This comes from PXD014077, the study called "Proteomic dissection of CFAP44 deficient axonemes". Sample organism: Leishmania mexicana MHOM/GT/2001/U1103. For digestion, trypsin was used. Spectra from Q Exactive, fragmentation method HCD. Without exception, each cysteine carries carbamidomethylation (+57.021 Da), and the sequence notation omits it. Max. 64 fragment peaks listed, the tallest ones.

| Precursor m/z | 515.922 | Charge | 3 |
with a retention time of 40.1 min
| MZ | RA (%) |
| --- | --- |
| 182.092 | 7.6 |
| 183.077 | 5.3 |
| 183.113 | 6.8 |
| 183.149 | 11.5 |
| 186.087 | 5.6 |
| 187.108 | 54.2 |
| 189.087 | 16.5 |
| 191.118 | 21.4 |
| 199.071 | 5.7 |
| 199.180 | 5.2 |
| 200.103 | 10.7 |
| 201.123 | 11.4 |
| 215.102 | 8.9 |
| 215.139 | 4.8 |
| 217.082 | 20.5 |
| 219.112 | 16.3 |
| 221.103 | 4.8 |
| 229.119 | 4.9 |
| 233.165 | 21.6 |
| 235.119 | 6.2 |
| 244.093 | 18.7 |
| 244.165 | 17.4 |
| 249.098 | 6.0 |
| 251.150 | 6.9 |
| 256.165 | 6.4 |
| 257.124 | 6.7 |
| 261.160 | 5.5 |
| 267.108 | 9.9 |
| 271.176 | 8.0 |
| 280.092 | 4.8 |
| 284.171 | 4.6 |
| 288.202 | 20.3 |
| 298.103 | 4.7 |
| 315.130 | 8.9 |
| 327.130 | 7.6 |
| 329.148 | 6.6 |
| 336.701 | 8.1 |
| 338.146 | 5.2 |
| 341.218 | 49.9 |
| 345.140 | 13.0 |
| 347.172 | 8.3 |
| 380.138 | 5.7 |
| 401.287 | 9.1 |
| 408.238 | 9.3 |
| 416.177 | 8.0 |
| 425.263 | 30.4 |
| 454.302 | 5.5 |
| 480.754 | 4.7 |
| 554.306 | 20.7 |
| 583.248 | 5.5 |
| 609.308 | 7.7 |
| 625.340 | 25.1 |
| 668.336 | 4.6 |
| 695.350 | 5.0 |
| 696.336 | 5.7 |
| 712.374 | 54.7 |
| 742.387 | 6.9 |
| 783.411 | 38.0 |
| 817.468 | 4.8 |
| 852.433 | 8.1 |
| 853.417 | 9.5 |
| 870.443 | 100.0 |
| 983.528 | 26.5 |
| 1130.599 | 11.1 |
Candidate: TDQAFLSASAEHLR [90%]
Modifications: none
Chemical formula: C66H104N20O23
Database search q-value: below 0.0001
Source protein: TOG domain-containing protein (LMXM_18_0820, E9ARL9)
Protein positions: 2542-2555
Taxon: Leishmania mexicana
Neutral mass: 1544.744 Da
Matched peaks: y2 +LR at 288.202, y3 +H at 425.263, y4 +E at 554.306, y5 +A at 625.340, y6 +S at 712.374, y7 +A at 783.411, y8 +S at 870.443, y9 +L at 983.528, y10 +F at 1130.599, b2 +TD at 217.082, b3 +Q at 345.140, b4 +A at 416.177, y2-NH3 at 271.176, y3-NH3 at 408.238, y6-NH3 at 695.350, y8-H2O at 852.433, y8-NH3 at 853.417, b2-H2O at 199.071, b3-H2O at 327.130, a2 at 189.087, LS-H2O internal at 183.113, AF-CO internal at 191.118, QA internal at 200.103, LS internal at 201.123, AF internal at 219.112, FL-CO internal at 233.165, DQ internal at 244.093, EH-H2O internal at 249.098, HL internal at 251.150, FL internal at 261.160, EH internal at 267.108, DQA internal at 315.130, AEH internal at 338.146, QAF internal at 347.172